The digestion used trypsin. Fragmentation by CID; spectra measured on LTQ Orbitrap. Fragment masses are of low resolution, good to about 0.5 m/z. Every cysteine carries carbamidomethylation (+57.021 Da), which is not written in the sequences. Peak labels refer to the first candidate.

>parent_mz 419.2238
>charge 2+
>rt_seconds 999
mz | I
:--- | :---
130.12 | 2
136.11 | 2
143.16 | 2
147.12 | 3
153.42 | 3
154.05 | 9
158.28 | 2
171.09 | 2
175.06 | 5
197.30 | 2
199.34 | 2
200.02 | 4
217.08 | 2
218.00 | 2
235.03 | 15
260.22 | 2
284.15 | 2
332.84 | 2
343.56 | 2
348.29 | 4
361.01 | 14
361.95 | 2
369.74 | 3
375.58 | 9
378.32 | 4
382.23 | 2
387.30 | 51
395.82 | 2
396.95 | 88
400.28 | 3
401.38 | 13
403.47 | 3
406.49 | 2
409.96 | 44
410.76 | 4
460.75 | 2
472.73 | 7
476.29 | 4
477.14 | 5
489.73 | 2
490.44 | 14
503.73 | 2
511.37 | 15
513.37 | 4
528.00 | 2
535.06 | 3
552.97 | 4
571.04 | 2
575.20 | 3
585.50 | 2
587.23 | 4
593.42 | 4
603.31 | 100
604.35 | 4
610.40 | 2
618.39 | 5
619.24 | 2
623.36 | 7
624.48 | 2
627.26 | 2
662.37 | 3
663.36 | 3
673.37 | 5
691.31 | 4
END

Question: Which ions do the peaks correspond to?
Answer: 147.12 y1 +K | 260.22 y2 +I | 361.01 y3 +T | 490.44 y4 +E | 603.31 y5 +L | 375.58 y6^2+ +M(+15.99) | 235.03 b2 +SM(+15.99) | 477.14 b4 +LE | 691.31 b6 +TI | 217.08 b2-H2O | 673.37 b6-H2O | 409.96 parent-H2O^2+ | 361.95 y3 isotope | 604.35 y5 isotope

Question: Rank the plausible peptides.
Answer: SM(+15.99)LETIK
Certainty: 0.99

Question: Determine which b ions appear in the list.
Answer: b2, b4 and b6.

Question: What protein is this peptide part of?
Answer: Glutamate receptor ionotropic, delta-2 (Grid2, Q61625), residues 368 to 374.